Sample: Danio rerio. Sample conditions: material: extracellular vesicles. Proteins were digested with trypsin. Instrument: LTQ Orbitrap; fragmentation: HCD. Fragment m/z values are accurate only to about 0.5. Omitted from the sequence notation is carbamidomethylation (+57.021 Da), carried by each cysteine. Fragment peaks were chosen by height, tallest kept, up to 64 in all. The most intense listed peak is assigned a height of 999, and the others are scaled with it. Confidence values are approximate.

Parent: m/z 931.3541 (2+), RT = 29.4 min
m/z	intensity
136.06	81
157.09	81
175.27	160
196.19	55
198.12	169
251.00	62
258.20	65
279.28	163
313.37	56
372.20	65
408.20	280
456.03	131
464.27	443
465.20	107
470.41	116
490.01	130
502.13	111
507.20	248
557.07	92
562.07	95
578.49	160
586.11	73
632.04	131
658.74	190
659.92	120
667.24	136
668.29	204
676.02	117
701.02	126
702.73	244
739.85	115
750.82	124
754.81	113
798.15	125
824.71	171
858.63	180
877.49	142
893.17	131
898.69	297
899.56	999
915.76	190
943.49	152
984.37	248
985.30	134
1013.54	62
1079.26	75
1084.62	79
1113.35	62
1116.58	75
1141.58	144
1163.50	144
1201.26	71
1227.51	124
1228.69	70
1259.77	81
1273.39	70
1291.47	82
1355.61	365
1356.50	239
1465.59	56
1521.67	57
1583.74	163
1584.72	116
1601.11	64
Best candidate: M[Oxidation]MEVQNECM[Oxidation]NVCER
Confidence: 50%
Next best: MM[Oxidation]EVQNECM[Oxidation]NVCER [45%]
The site of the modification is ambiguous.
Species: Danio rerio
Precursor neutral mass: 1860.694 Da
Ions assigned (best match): 157.09 y_1-H2O+, 175.27 y_1+, 251.00 a_2+, 279.28 b_2+, 408.20 b_3+, 464.27 y_3+, 465.20 y_3+ iso1, 507.20 b_4+, 984.37 y_7+, 985.30 y_7+ iso1, 1113.35 y_8+, 1227.51 y_9+, 1228.69 y_9+ iso1, 1355.61 y_10+, 1356.50 y_10+ iso1, 1583.74 y_12+, 1584.72 y_12+ iso1